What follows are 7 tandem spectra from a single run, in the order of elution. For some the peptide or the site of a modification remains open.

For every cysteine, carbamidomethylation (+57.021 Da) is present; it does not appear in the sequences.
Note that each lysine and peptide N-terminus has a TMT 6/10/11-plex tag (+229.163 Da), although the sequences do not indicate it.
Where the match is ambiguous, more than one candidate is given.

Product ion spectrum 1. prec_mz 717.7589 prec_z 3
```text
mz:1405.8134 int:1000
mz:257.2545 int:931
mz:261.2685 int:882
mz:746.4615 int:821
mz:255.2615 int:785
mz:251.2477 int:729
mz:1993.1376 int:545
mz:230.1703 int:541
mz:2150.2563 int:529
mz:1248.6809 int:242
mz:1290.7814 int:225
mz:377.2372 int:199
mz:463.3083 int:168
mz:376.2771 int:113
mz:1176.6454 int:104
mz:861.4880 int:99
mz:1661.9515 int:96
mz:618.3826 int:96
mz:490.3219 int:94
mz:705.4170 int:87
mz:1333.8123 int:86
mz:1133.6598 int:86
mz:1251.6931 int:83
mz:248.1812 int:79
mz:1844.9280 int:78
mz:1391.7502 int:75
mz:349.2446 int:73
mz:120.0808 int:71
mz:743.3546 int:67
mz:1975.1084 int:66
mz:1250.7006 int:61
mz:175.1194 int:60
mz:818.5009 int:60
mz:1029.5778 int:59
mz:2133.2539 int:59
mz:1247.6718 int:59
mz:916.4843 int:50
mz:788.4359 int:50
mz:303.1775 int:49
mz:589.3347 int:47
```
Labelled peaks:
imm. F: 120.0808
whole tag: 230.1703
a1: 349.2446
y1: 376.2771
b1: 377.2372
y2: 463.3083
b2: 490.3219
b3: 618.3826
b4: 705.4170
y5: 746.4615
b5: 818.5009
y6: 861.4880
b7: 1290.7814
b8: 1405.8134
y11: 1661.9515
Interpretation: FIQSLKDDPSVSK (almost certain, 99%)
Chemical formula: C89[13C]12H166N19[15N]3O28 | Cleavages seen: 9 of 12 | Species: Staphylococcus aureus | Precursor neutral mass: 2150.255 Da | Residues whose order the peaks leave open: K6-D7, P9-V11

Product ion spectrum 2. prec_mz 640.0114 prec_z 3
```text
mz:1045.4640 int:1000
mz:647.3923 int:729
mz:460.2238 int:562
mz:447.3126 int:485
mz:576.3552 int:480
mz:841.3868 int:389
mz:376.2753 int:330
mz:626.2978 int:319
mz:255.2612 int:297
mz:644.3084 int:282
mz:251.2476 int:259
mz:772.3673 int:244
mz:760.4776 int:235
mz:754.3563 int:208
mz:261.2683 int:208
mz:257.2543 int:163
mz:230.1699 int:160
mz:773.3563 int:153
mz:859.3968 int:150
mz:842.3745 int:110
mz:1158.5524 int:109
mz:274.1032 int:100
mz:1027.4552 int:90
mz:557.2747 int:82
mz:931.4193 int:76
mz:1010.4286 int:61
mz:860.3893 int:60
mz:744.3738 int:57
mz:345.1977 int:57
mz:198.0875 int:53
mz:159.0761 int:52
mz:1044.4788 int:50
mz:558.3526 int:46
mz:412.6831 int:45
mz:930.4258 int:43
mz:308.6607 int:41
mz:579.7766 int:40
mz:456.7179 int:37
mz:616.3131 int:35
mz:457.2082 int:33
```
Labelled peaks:
internal-SA: 159.0761
whole tag: 230.1699
internal-SAN[Deamidated]: 274.1032
b1: 345.1977
y1: 376.2753
y2: 447.3126
b2: 460.2238
b3: 557.2747
y3: 576.3552
a4: 616.3131
b4-H2O: 626.2978
b4: 644.3084
y4: 647.3923
a5: 744.3738
b5-H2O: 754.3563
y5: 760.4776
b5: 772.3673
b6-H2O: 841.3868
b6-NH3: 842.3745
b6: 859.3968
b8-H2O: 1027.4552
b8: 1045.4640
b9: 1158.5524
Interpretation: DDPSQSAN[Deamidated]LLAEAK (highly likely, 90%)
Chemical formula: C76[13C]8H138N18[15N]2O30 | Cleavages seen: 12 of 13 | Species: Staphylococcus aureus | Precursor neutral mass: 1917.012 Da | Residues whose order the peaks leave open: A7-N8

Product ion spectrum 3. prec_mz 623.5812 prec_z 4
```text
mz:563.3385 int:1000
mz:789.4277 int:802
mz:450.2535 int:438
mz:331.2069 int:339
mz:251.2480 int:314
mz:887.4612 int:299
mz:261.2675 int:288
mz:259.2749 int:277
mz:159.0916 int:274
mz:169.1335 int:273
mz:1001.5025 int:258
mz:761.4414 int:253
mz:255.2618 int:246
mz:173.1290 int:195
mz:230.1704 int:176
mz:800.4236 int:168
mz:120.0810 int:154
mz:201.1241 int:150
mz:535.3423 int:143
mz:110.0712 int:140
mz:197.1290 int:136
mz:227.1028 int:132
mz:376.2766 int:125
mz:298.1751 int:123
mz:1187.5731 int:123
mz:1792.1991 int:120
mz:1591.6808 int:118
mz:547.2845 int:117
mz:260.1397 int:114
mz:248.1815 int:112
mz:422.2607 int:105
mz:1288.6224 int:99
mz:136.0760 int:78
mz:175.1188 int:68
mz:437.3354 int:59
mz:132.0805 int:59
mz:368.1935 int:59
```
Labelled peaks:
imm. Y: 136.0760
imm. W: 159.0916
internal-PV-CO: 169.1335
internal-VT-CO: 173.1290
y1: 175.1188
internal-PV: 197.1290
internal-VT: 201.1241
internal-PE: 227.1028
whole tag: 230.1704
internal-PVT: 298.1751
y3: 331.2069
a2: 422.2607
b2: 450.2535
a3: 535.3423
y5: 547.2845
b3: 563.3385
a5: 761.4414
b5: 789.4277
y8-H2O: 800.4236
y9-H2O: 887.4612
y10-H2O: 1001.5025
y11-H2O: 1187.5731
y12-H2O: 1288.6224
Interpretation: GYLPEPVTVTWNSGTLTN[Deamidated]GVR (more likely than not, 75%)
Precursor neutral mass: 2490.296 Da

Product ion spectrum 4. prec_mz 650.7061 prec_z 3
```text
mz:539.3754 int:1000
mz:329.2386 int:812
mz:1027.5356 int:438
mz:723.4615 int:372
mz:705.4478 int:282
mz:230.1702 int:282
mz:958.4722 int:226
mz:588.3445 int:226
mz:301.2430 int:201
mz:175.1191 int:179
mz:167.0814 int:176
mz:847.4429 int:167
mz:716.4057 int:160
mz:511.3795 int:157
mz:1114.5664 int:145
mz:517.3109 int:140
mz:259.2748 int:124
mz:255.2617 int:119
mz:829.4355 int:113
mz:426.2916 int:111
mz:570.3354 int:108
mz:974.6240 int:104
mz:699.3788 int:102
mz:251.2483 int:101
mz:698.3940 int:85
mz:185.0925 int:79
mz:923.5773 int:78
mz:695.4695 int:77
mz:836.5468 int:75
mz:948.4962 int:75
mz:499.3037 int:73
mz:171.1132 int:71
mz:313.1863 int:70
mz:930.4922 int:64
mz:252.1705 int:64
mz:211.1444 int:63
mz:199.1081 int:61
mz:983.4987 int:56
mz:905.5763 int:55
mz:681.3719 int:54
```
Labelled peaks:
internal-PS-H2O: 167.0814
y1: 175.1191
internal-PS: 185.0925
internal-PL: 211.1444
whole tag: 230.1702
a1: 301.2430
b1: 329.2386
b2: 426.2916
y5-H2O: 499.3037
a3: 511.3795
y5: 517.3109
b3: 539.3754
y6-H2O: 570.3354
y6: 588.3445
a5: 695.4695
y7-H2O: 698.3940
y7-NH3: 699.3788
b5-H2O: 705.4478
y7: 716.4057
b5: 723.4615
y8-H2O: 829.4355
b6: 836.5468
y8: 847.4429
b7: 923.5773
y9: 930.4922
y10: 1027.5356
y11: 1114.5664
Interpretation: VPLPSLSPT[Dehydrated]MQAGTIAR (highly likely, 85%)
Chemical formula: C84[13C]4H149N22[15N]O24S | Cleavages seen: 12 of 16 | Species: Mus musculus | Precursor neutral mass: 1949.096 Da | Residues whose order the peaks leave open: P4-S5, G13-A16

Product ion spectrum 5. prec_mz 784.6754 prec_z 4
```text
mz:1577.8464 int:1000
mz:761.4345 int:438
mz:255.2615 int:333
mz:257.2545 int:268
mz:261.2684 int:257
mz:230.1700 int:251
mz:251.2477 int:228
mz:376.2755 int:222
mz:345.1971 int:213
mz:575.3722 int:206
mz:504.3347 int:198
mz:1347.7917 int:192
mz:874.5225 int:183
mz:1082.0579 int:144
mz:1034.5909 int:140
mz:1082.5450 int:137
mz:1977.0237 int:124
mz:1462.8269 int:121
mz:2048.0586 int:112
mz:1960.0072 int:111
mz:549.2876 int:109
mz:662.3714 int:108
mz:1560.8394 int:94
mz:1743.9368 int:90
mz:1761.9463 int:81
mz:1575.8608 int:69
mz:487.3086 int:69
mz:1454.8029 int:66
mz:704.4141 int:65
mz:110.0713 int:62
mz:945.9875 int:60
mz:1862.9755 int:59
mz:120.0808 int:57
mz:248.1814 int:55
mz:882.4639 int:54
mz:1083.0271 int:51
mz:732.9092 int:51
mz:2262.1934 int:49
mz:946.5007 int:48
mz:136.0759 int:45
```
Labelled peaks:
imm. F: 120.0808
whole tag: 230.1700
b1: 345.1971
y1: 376.2755
y2-NH3: 487.3086
y2: 504.3347
b3: 549.2876
y3: 575.3722
b4: 662.3714
y4: 704.4141
y5: 761.4345
y6: 874.5225
b13²⁺: 945.9875
b16²⁺: 1082.0579
b8: 1347.7917
b9: 1462.8269
b10-NH3: 1560.8394
b10: 1577.8464
b12-H2O: 1743.9368
b12: 1761.9463
b14-H2O: 1960.0072
Interpretation: N[Deamidated]GFIQSLKDDPSQ[Deamidated]SANVLGEAQK (more likely than not, 75%); N[Deamidated]GFIQSLKDDPSQSAN[Deamidated]VLGEAQK (less likely, 25%)
Species: Staphylococcus aureus | Precursor neutral mass: 3134.672 Da

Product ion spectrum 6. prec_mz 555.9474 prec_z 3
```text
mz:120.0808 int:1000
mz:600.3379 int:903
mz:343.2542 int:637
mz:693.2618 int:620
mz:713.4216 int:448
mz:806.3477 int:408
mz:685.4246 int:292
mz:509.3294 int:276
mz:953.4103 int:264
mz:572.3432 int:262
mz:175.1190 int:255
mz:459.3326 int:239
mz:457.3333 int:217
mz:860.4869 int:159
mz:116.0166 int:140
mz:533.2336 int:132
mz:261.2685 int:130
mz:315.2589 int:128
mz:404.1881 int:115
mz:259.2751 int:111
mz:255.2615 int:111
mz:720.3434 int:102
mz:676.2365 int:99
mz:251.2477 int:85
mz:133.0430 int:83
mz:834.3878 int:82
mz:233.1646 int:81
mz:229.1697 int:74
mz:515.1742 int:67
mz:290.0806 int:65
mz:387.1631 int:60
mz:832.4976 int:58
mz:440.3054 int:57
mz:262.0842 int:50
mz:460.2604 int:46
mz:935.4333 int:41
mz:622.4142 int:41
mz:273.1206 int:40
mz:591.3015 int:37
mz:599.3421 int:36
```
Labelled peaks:
imm. F: 120.0808
imm. C(cam): 133.0430
y1: 175.1190
internal-CE-CO: 262.0842
y2-NH3: 273.1206
internal-CE: 290.0806
a1: 315.2589
b1: 343.2542
y3-NH3: 387.1631
y3: 404.1881
b2: 440.3054
y4: 533.2336
a3: 572.3432
b3: 600.3379
y5-NH3: 676.2365
a4: 685.4246
y5: 693.2618
b4: 713.4216
y6: 806.3477
a5: 832.4976
b5: 860.4869
y7: 953.4103
Interpretation: LPCIFICENN[Deamidated]R (highly likely, 95%)
Chemical formula: C69[13C]4H117N18[15N]O21S2 | Cleavages seen: 9 of 10 | Species: Mus musculus | Precursor neutral mass: 1664.820 Da | Residues whose order the peaks leave open: N9-N10

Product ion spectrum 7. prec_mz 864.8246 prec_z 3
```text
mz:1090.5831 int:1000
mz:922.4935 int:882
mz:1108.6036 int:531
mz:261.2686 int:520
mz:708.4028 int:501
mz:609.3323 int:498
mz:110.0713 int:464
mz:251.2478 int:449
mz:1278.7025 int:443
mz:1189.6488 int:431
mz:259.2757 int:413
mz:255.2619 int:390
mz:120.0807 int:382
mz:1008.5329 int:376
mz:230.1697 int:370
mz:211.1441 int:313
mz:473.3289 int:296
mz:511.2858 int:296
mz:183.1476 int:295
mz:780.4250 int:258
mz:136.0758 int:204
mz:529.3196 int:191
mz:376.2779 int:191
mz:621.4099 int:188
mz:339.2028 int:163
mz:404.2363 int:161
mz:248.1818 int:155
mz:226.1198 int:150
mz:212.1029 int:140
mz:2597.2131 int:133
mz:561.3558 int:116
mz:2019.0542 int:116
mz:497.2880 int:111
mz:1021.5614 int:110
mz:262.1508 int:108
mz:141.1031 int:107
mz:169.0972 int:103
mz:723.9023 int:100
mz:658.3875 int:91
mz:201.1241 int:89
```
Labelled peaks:
imm. H: 110.0713
imm. F: 120.0807
internal-PA-CO: 141.1031
internal-PA: 169.0972
internal-PI-CO: 183.1476
internal-PI: 211.1441
internal-PAG: 226.1198
whole tag: 230.1697
internal-PAGL: 339.2028
b5²⁺: 404.2363
b7²⁺: 511.2858
b3: 609.3323
b4: 708.4028
b12-H2O²⁺: 723.9023
b6: 922.4935
b7: 1021.5614
b8-H2O: 1090.5831
b8: 1108.6036
b9-H2O: 1189.6488
b10: 1278.7025
Interpretation: QNHVVDVSVAVSTPAGLITPIVF (highly likely, 90%)
Chemical formula: C116[13C]4H195N28[15N]O34 | Cleavages seen: 7 of 22 | Species: Mus musculus | Precursor neutral mass: 2591.452 Da | Residues whose order the peaks leave open: Q1-H3, V9-A10, V11-F23

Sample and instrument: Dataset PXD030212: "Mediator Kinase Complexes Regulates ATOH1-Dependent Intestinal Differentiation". Sample from Mus musculus. The study asks how the Mediator kinases CDK8 and CDK19 control intestinal secretory cell differentiation. Mouse small intestinal organoids lacking both kinases were compared with wild-type organoids by phospho-proteomics, and Mediator and SWI/SNF interactors were identified by immunoprecipitation (MED1, MED12, ARID1A, IgG controls). The one deposited run is a TMT-multiplexed mix of conditions. Sample details: material: small intestinal organoids. Proteins were digested with trypsin. Measurements were performed with Orbitrap Exploris 480 as the instrument.